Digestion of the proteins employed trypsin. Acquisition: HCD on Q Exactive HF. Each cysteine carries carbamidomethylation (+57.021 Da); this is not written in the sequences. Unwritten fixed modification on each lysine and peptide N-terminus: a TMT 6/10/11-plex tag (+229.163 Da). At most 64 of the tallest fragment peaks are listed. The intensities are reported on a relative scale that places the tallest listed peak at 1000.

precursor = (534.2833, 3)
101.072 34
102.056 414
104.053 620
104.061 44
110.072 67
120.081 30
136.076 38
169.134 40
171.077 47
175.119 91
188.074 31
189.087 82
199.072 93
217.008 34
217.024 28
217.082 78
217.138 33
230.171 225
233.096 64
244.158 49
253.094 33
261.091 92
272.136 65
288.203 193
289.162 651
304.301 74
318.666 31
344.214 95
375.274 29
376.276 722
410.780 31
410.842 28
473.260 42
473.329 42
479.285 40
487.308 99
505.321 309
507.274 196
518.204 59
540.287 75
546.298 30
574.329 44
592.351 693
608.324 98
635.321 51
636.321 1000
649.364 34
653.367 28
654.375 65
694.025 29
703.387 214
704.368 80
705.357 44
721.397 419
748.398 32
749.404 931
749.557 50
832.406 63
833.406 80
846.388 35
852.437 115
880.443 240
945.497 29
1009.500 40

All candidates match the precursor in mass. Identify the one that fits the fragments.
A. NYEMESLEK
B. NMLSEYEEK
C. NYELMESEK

Choice C (NYELMESEK). The counts of b and y ions that match are 5 for A, 3 for B and 11 for C.

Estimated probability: 99%
Assigned peaks: 102.056: imm E, 104.053: imm M, 136.076: imm Y, 189.087: ES-CO internal, 199.072: ES-H2O internal, 217.082: ES internal, 230.171: whole tag, 233.096: ME-CO internal, 244.158: y2-H2O^2, 261.091: ME internal, 344.214: b1, 376.276: y1, 479.285: a2, 487.308: y2-H2O, 505.321: y2, 507.274: b2, 592.351: y3, 608.324: a3, 636.321: b3, 703.387: y4-H2O, 704.368: y4-NH3, 721.397: y4, 749.404: b4, 852.437: y5, 880.443: b5, 1009.500: b6